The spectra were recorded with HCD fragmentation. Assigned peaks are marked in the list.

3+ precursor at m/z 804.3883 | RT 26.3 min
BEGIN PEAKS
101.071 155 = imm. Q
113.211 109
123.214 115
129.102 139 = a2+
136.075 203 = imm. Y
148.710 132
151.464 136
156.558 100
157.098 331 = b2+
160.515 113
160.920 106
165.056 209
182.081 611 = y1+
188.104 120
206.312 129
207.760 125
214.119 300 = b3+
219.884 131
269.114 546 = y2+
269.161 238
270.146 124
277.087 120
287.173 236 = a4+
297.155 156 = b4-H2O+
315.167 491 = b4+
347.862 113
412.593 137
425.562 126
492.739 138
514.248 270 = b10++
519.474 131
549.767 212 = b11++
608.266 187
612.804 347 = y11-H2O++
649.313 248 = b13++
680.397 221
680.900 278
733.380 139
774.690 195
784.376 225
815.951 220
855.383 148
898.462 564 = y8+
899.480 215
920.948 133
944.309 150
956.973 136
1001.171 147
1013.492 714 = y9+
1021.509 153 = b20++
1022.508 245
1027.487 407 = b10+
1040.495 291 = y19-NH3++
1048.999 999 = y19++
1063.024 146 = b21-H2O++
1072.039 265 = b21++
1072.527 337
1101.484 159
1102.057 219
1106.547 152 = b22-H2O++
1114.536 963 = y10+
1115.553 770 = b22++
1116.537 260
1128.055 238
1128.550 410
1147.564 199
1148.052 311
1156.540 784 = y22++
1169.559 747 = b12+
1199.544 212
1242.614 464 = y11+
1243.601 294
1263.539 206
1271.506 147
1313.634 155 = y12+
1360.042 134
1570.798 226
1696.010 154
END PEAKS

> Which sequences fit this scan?
VGGTPSREQDAAQTDGLRTTTSY (prob. 99%)

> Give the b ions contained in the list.
b2, b3, b4, b10, b11, b12, b13, b20, b21 and b22.

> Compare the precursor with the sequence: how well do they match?
By calculation the m/z is 804.3860, which means an error of +2.9 ppm.

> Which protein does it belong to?
Synaptopodin-2 (SYNPO2, Q9UMS6), residues 514 to 536.

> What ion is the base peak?
m/z 1048.999 is identified as y19++, representing the last 19 residues (PSREQDAAQTDGLRTTTSY), charge 2+.